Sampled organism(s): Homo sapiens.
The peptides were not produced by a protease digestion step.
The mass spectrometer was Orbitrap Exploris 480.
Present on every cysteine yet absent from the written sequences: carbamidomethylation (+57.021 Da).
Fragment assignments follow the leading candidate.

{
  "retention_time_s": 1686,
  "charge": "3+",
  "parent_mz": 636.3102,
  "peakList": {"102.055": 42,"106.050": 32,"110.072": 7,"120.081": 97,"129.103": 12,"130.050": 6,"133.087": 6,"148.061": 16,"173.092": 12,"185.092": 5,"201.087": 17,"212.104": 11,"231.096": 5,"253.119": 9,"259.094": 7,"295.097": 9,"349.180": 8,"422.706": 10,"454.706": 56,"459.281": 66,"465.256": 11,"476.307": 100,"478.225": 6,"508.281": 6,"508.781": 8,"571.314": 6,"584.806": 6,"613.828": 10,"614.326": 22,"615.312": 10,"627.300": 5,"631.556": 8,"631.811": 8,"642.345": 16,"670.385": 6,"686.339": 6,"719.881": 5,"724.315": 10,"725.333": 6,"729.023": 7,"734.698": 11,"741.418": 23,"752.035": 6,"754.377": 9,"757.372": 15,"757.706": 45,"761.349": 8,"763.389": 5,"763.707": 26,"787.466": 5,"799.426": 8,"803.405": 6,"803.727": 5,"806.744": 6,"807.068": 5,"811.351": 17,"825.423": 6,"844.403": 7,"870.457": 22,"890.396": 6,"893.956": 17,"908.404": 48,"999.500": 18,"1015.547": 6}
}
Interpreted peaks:
imm(E) 102.055
y1-H2O 130.050
y1 148.061
a2 173.092
b2 201.087
y2-CH4SO 231.096
y2 295.097
y8-CH4SO^2 422.706
y8^2 454.706
b5 571.314
b12-NH3^2 627.300
b6 642.345
y6 724.315
b7 741.418
b14^2 757.372
y7 811.351
y8-CH4SO 844.403
b8 870.457
y8-H2O 890.396
y8 908.404
b9 999.500
Likeliest peptide: AELKEAVEEPSSKDVM[Oxidation]E
Reliability: 90%
Not ruled out: none found
Modified residues: oxidation on M16
Calculated monoisotopic mass: 1905.8877 Da
Error: +11.0 ppm
Cleavages seen: 11 of 16
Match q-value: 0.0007
From protein: Chromogranin-A (CHGA, P10645)
Residues: 115-131
Measured neutral mass: 1905.909 Da